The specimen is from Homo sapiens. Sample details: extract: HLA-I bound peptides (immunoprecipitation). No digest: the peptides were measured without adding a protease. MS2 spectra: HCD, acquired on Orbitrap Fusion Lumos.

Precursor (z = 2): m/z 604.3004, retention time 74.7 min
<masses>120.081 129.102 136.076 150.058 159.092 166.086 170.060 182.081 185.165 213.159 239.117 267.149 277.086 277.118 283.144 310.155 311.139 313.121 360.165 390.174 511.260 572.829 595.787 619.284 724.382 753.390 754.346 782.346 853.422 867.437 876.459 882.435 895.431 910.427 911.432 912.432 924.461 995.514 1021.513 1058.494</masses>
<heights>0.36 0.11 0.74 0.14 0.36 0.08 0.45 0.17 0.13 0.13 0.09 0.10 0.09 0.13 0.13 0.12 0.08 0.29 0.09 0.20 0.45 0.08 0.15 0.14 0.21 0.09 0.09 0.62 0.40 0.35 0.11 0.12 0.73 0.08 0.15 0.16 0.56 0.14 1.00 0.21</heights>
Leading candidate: WPAEMRVGVY
Est. probability: 0.99
Alternative assignments: none found
Mods: none; Elemental formula: C56H82N14O14S; Calculated monoisotopic mass: 1206.5856 Da; Precursor mass error: +0.6 ppm; Explained intensity: 42%; Bond coverage: 5 of 9; Protein's organism: Homo sapiens; Precursor neutral mass: 1206.586 Da
Peak assignments: 1021.513 (y9) | 136.076 (immonium Y) | 924.461 (y8) | 511.260 (y9++) | 853.422 (y7) | 159.092 (immonium W) | 724.382 (y6) | 182.081 (y1) | 595.787 (p-NH3++) | 910.427 (b8-NH3)
Likely interfering peptide: RFDEAYIYM (2+, m/z 604.28): 150.058 (y1) | 313.121 (y2) | 619.284 (b5) | 782.346 (b6) | 895.431 (b7) | 1058.494 (b8)